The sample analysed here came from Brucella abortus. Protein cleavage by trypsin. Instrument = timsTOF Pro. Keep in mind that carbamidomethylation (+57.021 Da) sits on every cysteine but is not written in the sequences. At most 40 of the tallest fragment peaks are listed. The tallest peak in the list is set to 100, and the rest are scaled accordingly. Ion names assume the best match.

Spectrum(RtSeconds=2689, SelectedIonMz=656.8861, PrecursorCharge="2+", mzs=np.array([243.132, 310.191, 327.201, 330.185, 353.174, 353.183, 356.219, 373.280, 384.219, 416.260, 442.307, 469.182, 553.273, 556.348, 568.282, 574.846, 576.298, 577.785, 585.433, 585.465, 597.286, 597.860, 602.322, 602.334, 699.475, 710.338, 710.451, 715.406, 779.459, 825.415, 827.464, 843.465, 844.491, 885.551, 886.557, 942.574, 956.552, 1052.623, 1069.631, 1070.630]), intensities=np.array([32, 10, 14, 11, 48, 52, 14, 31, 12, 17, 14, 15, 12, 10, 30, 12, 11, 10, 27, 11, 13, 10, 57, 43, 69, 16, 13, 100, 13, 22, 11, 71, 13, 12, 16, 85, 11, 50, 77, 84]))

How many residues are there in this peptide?
The peptide has 11 residues.

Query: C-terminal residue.
It is lysine (K).

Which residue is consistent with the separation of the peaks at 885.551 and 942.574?
The distance between the peaks is 57.023, which fits the residue mass of glycine (G), 57.021.

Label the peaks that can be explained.
243.13 b2; 327.20 internal NLV; 353.18 b3-H2O; 373.28 y3; 585.43 y5; 699.48 y6; 885.55 y7; 942.57 y8; 1070.63 y9

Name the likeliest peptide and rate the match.
1) ELQGWNLVLLK (0.99)
Probable second peptide in the scan: LELLQIADAVAR (2+), giving 356.22 b3; 416.26 y4; 602.32 y6; 715.41 y7; 843.47 y8; 956.55 y9; 1069.63 y10